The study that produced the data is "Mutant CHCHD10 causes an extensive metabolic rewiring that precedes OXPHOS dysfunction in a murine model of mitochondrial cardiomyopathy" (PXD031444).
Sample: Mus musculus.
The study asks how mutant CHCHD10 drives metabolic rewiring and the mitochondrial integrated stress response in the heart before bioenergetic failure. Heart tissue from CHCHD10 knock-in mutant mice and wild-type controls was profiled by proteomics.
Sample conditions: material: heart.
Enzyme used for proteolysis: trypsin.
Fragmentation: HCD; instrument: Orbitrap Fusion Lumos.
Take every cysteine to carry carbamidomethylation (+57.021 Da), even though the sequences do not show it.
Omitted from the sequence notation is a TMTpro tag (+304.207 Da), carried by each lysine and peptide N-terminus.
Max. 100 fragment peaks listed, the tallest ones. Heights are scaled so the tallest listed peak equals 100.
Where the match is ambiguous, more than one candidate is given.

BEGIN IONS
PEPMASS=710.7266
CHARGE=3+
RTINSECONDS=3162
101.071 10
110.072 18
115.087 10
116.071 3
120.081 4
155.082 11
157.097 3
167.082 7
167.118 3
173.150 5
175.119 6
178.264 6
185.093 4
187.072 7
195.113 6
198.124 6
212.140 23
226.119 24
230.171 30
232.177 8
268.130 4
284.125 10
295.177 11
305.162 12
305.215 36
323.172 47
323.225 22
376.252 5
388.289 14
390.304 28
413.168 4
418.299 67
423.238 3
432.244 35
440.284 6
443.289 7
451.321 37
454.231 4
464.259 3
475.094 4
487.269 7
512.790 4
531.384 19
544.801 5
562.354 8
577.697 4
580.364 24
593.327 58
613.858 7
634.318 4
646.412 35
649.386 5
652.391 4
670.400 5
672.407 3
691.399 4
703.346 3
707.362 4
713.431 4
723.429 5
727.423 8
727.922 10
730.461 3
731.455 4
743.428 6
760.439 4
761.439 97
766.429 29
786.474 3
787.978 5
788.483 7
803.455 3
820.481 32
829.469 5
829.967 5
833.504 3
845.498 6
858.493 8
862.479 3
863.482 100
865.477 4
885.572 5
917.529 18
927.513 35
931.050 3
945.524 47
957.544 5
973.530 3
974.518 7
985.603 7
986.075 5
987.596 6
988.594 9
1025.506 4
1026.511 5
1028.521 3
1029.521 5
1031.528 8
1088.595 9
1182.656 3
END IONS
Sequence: ILDDPSPPQPGEEK
Estimated confidence: 0.99
PTMs: only the fixed ones
Formula: C82[13C]14H154N18[15N]4O31
Calculated monoisotopic mass: 2129.1501 Da
Precursor mass error: +3.7 ppm
Bonds covered: 11 of 13
Taxon: Mus musculus
Residues the ladder does not order: P8-Q9, G11-E12
Peak labels: 101.071: immonium Q, 155.082: int(PG), 157.097: int(PS-CO), 167.082: int(PS-H2O), 167.118: int(PP-CO), 185.093: int(PS), 187.072: int(GE), 195.113: int(PP), 198.124: int(PQ-CO), 226.119: int(PQ), 284.125: int(PGE), 305.215: tag ion, 323.172: int(PPQ), 390.304: a1, 413.168: int(PGEE), 418.299: b1, 423.238: y5-H2O++, 432.244: y5++, 451.321: y1, 487.269: y6-H2O++, 531.384: b2, 544.801: y7++, 562.354: y2-H2O, 580.364: y2, 593.327: y8++, 646.412: b3, 691.399: y3-H2O, 743.428: b4-H2O, 761.439: b4, 766.429: y4, 858.493: b5, 863.482: y5, 917.529: a6, 927.513: b6-H2O, 945.524: b6, 973.530: y6-H2O, 974.518: y6-NH3, 1088.595: y7